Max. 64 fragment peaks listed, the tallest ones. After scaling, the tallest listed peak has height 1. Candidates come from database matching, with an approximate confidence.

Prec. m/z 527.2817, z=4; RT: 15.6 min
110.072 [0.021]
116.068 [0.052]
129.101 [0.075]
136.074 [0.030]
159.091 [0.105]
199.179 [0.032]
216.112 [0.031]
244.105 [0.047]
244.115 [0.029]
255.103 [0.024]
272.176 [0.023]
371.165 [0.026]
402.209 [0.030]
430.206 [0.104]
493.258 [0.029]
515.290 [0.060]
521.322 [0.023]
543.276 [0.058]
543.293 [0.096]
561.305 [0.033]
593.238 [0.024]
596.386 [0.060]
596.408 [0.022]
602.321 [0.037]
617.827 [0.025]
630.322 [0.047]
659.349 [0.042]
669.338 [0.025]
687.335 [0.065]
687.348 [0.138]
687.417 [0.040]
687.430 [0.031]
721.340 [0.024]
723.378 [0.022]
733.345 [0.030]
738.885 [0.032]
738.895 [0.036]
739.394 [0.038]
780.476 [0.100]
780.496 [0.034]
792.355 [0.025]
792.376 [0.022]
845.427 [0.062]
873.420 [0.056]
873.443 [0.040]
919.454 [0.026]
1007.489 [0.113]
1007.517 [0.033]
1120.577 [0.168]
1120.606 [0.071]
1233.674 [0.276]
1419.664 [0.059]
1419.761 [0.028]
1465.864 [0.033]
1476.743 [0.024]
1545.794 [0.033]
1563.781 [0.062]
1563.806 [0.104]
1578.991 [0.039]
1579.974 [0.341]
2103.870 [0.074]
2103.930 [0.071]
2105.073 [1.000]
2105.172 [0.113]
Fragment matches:
  593.24 y5
  721.34 y6 +K
  792.38 y7 +A
  1007.49 y9 +SK
  1120.58 y10 +L
  1233.67 y11 +I
  1419.76 y12 +W
  1476.74 y13 +G
  738.89 y13++
  1563.81 y14 +S
  430.21 b4
  543.29 b5 +L
  630.32 b6 +S
  687.35 b7 +G
  873.42 b8 +W
  1545.79 y14-H2O
  255.10 b2-NH3
  669.34 b7-H2O
  402.21 a4
  515.29 a5
  602.32 a6
  659.35 a7
  845.43 a8
  159.09 imm W
  739.39 y13++ isotope
Sequence: DRGTLSGWILSKAKKDDTD (0.99)
Mods: none
Chemical formula: C90H148N26O32
Calculated mass: 2105.0753 Da
Matched intensity: 37%
Protein: Calnexin (CANX, P27824)
Residues: 76-94
Taxon: Homo sapiens
Order taken from the database: D1-T4, S11-K12, K15-D19

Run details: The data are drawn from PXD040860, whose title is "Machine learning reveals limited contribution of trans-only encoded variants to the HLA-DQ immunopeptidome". In terms of species, the sample is from Homo sapiens. Sample details: run type: fraction series; strain: IHW09061; material: HLA-homozygous B lymphoblastoid cells; medium: RPMI with 15% fetal bovine serum and sodium pyruvate; extract: HLA-DQ-bound peptides (SPVL3 antibody affinity eluate); fraction: RP-HPLC fraction 21. The peptides were not produced by a protease digestion step. Acquisition was done on TripleTOF 5600.